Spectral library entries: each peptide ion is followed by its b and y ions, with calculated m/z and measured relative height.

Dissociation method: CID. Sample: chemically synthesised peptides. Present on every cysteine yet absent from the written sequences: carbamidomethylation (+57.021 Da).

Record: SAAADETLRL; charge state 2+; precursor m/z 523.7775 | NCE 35
[159.076,70] = b2
[230.114,130] = b3
[288.203,140] = y2
[301.151,100] = b4
[316.192,20] = y5++
[401.287,90] = y3
[409.224,20] = y7++
[416.178,130] = b5
[444.743,280] = y8++
[458.230,999] = b9++
[480.261,30] = y9++
[502.335,160] = y4
[545.220,30] = b6
[631.377,130] = y5
[646.268,40] = b7
[746.404,310] = y6
[759.352,50] = b8
[817.441,180] = y7
[888.479,180] = y8
[915.453,80] = b9

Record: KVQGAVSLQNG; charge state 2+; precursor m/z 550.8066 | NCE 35
[190.082,80] = y2
[228.171,30] = b2
[242.648,10] = b5++
[318.141,110] = y3
[356.229,100] = b3
[392.240,20] = b8++
[413.251,20] = b4
[431.225,70] = y4
[456.269,90] = b9++
[484.288,270] = b5
[513.291,320] = b10++
[518.257,729] = y5
[583.356,999] = b6
[617.325,190] = y6
[670.388,110] = b7
[688.362,20] = y7
[745.384,120] = y8
[783.472,270] = b8
[873.442,70] = y9
[911.531,470] = b9

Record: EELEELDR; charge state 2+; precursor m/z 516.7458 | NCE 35
[175.119,170] = y1
[259.092,130] = b2
[290.146,490] = y2
[331.161,200] = y5++
[372.177,140] = b3
[387.703,230] = y6++
[403.230,599] = y3
[452.225,30] = y7++
[501.219,60] = b4
[532.273,999] = y4
[630.262,10] = b5
[661.315,380] = y5
[743.346,20] = b6
[774.399,170] = y6
[858.373,50] = b7

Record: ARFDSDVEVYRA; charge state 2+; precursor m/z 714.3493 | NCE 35
[246.156,20] = y2
[375.214,30] = b3
[409.219,40] = y3
[469.733,10] = y8++
[490.241,430] = b4
[508.288,240] = y4
[527.246,10] = y9++
[577.273,30] = b5
[591.775,20] = b10++
[600.780,20] = y10++
[637.330,100] = y5
[669.826,460] = b11++
[678.831,999] = y11++
[692.300,759] = b6
[736.399,639] = y6
[791.368,40] = b7
[851.426,50] = y7
[920.411,310] = b8
[938.458,470] = y8
[1019.479,180] = b9
[1053.485,70] = y9
[1182.543,40] = b10
[1200.553,170] = y10

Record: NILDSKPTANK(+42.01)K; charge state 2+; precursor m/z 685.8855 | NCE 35
[228.134,120] = b2
[317.218,80] = y2
[341.218,150] = b3
[350.703,20] = y6++
[384.716,20] = b7++
[414.751,50] = y7++
[431.261,70] = y3
[456.245,130] = b4
[458.267,120] = y8++
[502.298,70] = y4
[515.780,60] = y9++
[543.277,140] = b5
[572.322,699] = y10++
[603.346,30] = y5
[612.833,60] = b11++
[628.864,60] = y11++
[671.372,110] = b6
[700.399,999] = y6
[828.494,150] = y7
[869.473,30] = b8
[915.526,490] = y8
[940.510,40] = b9
[1030.553,440] = y9
[1054.553,40] = b10
[1143.637,330] = y10
[1224.658,70] = b11

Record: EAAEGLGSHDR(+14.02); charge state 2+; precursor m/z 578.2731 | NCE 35
[189.135,140] = y1
[201.087,130] = b2
[272.124,60] = b3
[293.141,10] = y5++
[304.162,90] = y2
[349.683,30] = y6++
[378.193,190] = y7++
[401.167,80] = b4
[441.220,220] = y3
[442.715,240] = y8++
[458.188,40] = b5
[478.233,689] = y9++
[513.752,220] = y10++
[528.253,290] = y4
[571.272,130] = b6
[585.274,999] = y5
[628.294,40] = b7
[698.358,250] = y6
[715.326,20] = b8
[755.379,929] = y7
[852.385,60] = b9
[884.422,260] = y8
[955.459,130] = y9
[967.412,210] = b10

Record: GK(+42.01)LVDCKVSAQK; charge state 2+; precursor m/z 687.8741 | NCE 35
[228.134,340] = b2
[275.171,40] = y2
[341.218,549] = b3
[346.208,80] = y3
[410.721,50] = y7++
[433.241,370] = y4
[440.287,140] = b4
[468.234,30] = y8++
[515.273,60] = b9++
[517.769,90] = y9++
[532.309,170] = y5
[550.792,20] = b10++
[555.314,170] = b5
[574.311,529] = y10++
[614.821,50] = b11++
[659.363,100] = y11++
[660.404,140] = y6
[715.344,70] = b6
[820.435,759] = y7
[843.439,60] = b7
[935.461,999] = y8
[942.508,400] = b8
[1029.540,110] = b9
[1034.530,799] = y9
[1100.577,180] = b10
[1147.614,460] = y10
[1228.635,220] = b11

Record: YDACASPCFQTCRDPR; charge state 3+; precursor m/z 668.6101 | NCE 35
[272.172,450] = y2
[279.098,90] = b2
[350.135,50] = b3
[510.165,50] = b4
[540.256,20] = y8++
[581.202,80] = b5
[620.271,20] = y9++
[712.314,360] = y11++
[747.832,420] = y12++
[809.316,10] = b13++
[827.848,330] = y13++
[863.366,519] = y14++
[866.829,999] = b14++
[915.356,10] = b15++
[920.880,110] = y15++
[925.318,20] = b8

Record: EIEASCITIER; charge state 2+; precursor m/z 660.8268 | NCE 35
[243.134,60] = b2
[304.162,460] = y2
[372.177,80] = b3
[396.208,10] = y6++
[417.246,420] = y3
[439.724,10] = y7++
[443.214,70] = b4
[475.242,50] = y8++
[518.293,999] = y4
[530.246,70] = b5
[539.763,320] = y9++
[596.306,40] = y10++
[631.377,360] = y5
[690.276,40] = b6
[791.408,569] = y6
[803.360,150] = b7
[878.440,839] = y7
[904.408,120] = b8
[949.477,450] = y8
[1017.492,100] = b9
[1078.520,380] = y9
[1146.535,50] = b10

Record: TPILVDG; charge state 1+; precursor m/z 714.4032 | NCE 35
[290.135,10] = y3
[312.192,170] = b3
[403.219,30] = y4
[425.276,490] = b4
[516.303,30] = y5
[524.344,999] = b5
[613.356,20] = y6
[639.371,689] = b6

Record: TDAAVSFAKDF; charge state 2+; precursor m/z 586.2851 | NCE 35
[166.086,20] = y1
[217.082,110] = b2
[281.113,190] = y2
[288.119,160] = b3
[314.160,10] = y5++
[359.156,230] = b4
[409.208,160] = y3
[446.232,20] = b9++
[458.225,410] = b5
[478.248,20] = y9++
[480.245,190] = y4
[503.746,310] = b10++
[545.257,80] = b6
[627.314,230] = y5
[692.325,70] = b7
[714.346,999] = y6
[763.362,150] = b8
[813.414,330] = y7
[884.451,110] = y8
[891.457,210] = b9
[955.488,140] = y9
[1006.484,290] = b10

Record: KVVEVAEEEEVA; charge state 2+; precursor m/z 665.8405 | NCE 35
[327.239,20] = b3
[447.209,10] = y4
[456.282,200] = b4
[507.261,20] = b9++
[555.350,120] = b5
[571.782,200] = b10++
[576.251,40] = y5
[621.317,999] = b11++
[626.387,70] = b6
[705.294,30] = y6
[755.430,60] = b7
[776.331,50] = y7
[875.399,30] = y8
[884.472,30] = b8
[1004.442,20] = y9
[1013.515,40] = b9
[1142.558,190] = b10

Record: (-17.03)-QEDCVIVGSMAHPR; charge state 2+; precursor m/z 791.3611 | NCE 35
[241.082,20] = b2
[272.172,140] = y2
[356.109,50] = b3
[409.231,90] = y3
[427.719,10] = y8++
[480.268,80] = y4
[484.261,30] = y9++
[516.139,130] = b4
[533.795,30] = y10++
[611.308,100] = y5
[613.810,170] = y11++
[615.208,390] = b5
[655.779,10] = b12++
[671.324,40] = y12++
[698.340,130] = y6
[704.305,20] = b13++
[728.292,390] = b6
[735.845,40] = y13++
[755.362,999] = y7
[827.360,90] = b7
[854.430,629] = y8
[884.382,40] = b8
[967.514,380] = y9
[971.414,30] = b9
[1066.583,50] = y10
[1173.491,20] = b11
[1310.550,230] = b12
[1407.603,10] = b13

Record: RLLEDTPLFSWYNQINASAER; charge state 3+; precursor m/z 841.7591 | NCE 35
[270.192,10] = b2
[304.162,50] = y2
[324.159,20] = y6++
[375.199,170] = y3
[380.701,20] = y7++
[383.277,20] = b3
[413.227,10] = b7++
[444.730,50] = y8++
[462.231,450] = y4
[469.769,20] = b8++
[501.752,40] = y9++
[512.319,30] = b4
[533.268,280] = y5
[543.303,130] = b9++
[583.283,160] = y10++
[586.819,90] = b10++
[627.346,130] = b5
[647.311,999] = y6
[676.323,150] = y11++
[679.859,160] = b11++
[719.839,170] = y12++
[728.394,260] = b6
[760.395,669] = y7
[761.390,719] = b12++
[793.373,120] = y13++
[818.412,250] = b13++
[825.446,150] = b7
[882.441,779] = b14++
[888.453,220] = y8
[898.442,160] = y15++
[938.531,589] = b8
[948.966,10] = y16++
[996.005,310] = b16++
[1002.496,619] = y9
[1006.479,40] = y17++
[1031.523,709] = b17++
[1071.000,20] = y18++
[1075.039,370] = b18++
[1085.599,280] = b9
[1110.558,170] = b19++
[1127.542,20] = y19++
[1165.560,410] = y10
[1172.631,170] = b10
[1175.079,130] = b20++
[1184.084,20] = y20++
[1351.639,70] = y11
[1358.710,120] = b11
[1438.671,80] = y12
[1521.774,60] = b12
[1635.817,20] = b13